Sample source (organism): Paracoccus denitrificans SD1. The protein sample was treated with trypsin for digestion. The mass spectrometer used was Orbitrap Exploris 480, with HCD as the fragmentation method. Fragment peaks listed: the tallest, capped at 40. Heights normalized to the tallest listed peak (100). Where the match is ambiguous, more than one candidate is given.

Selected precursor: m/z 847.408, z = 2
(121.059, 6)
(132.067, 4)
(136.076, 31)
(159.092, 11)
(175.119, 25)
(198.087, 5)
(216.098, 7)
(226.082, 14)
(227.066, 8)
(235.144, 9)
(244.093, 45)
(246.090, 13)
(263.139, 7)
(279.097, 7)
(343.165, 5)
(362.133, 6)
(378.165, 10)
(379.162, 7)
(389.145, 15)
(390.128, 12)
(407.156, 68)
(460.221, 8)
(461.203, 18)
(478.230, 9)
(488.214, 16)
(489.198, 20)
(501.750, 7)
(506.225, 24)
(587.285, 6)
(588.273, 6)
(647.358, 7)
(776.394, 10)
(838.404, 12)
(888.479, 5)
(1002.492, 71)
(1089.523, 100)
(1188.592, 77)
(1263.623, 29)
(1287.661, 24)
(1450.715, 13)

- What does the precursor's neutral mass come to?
  It comes to 1692.801 Da, via (m/z − 1.00728) × 2.

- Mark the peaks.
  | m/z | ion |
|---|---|
| 175.12 | y1 +R |
| 647.36 | y5 |
| 776.39 | y6 +E |
| 1002.49 | y8 +PE |
| 501.75 | y8++ |
| 1089.52 | y9 +S |
| 1188.59 | y10 +V |
| 1287.66 | y11 +V |
| 1450.72 | y12 +Y |
| 244.09 | b2 +QD |
| 407.16 | b3 +Y |
| 506.23 | b4 +V |
| 226.08 | b2-H2O |
| 227.07 | b2-NH3 |
| 389.15 | b3-H2O |
| 390.13 | b3-NH3 |
| 488.21 | b4-H2O |
| 489.20 | b4-NH3 |
| 587.29 | b5-H2O |
| 216.10 | a2 |
| 379.16 | a3 |
| 478.23 | a4 |
| 838.40 | parent-H2O++ |
| 235.14 | int(YV-CO) |
| 263.14 | int(YV) |
| 279.10 | int(DY) |
| 378.17 | int(DYV) |
| 136.08 | immonium Y |

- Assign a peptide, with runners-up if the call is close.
  QDYVVSPEEMLLDR 99%